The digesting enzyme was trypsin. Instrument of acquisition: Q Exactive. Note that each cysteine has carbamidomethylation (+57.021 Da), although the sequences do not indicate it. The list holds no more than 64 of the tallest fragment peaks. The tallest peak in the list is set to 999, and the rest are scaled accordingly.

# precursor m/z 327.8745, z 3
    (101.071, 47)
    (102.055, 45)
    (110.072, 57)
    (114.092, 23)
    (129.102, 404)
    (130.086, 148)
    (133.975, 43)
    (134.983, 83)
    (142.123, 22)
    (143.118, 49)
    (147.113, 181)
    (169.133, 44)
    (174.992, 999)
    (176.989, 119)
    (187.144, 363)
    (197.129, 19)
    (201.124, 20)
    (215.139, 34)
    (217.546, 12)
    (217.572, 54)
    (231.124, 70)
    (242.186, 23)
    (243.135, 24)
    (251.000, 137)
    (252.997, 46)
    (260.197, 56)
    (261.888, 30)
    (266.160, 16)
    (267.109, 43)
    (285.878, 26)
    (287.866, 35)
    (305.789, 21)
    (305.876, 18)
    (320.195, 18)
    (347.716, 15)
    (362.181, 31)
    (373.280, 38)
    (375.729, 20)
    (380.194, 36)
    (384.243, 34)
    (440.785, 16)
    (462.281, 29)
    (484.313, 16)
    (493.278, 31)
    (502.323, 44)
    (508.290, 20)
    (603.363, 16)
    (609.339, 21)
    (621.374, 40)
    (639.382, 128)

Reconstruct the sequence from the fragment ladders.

Neutral mass 980.602 Da (precursor m/z 327.8745, 3+).

y fragments, read from the C-terminus, starting with one water and one proton (19.018):
y1 147.113: +128.095 = K
y2 260.197: +113.084 = L/I
y3 373.280: +113.083 = L/I
y4 502.323: +129.043 = E
y5 639.382: +137.059 = H
From the final y ion to the whole peptide (MH+): 342.23 = a gap, not read here

Series: b; read from: N-terminus; start: a proton (1.007):
b2 215.139: +214.132 = a gap that fits L/I + T (order open)
b? 609.339: +394.200 = a gap, not read here
From the final b ion to the whole peptide (MH+ minus water): 354.26 = a gap, not read here

b 215.139 plus y 639.382 differs from the neutral mass plus two protons by 128.10 = K

These singly charged ions give only part of the sequence: <gap 214.132>KHELLK. I and L are not distinguished.

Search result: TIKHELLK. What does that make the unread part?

Gap 214.132 -> TI (214.132)
Calculated mass 980.602 Da; observed 980.602 Da.

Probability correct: 0.99
Labelled peaks:
y1: 147.113
y2: 260.197
y3: 373.280
y3^2: 187.144
y4: 502.323
y5: 639.382
y5^2: 320.195
y6^2: 384.243
y7^2: 440.785
b2: 215.139
b5: 609.339
y1-H2O: 129.102
y1-NH3: 130.086
y2-H2O: 242.186
y4-H2O: 484.313
y5-H2O: 621.374
y6-NH3^2: 375.729
b2-H2O: 197.129
b4-H2O: 462.281
internal HEL-H2O: 362.181
internal HEL: 380.194
internal HELL: 493.278
internal IKHE: 508.290
E immonium: 102.055
H immonium: 110.072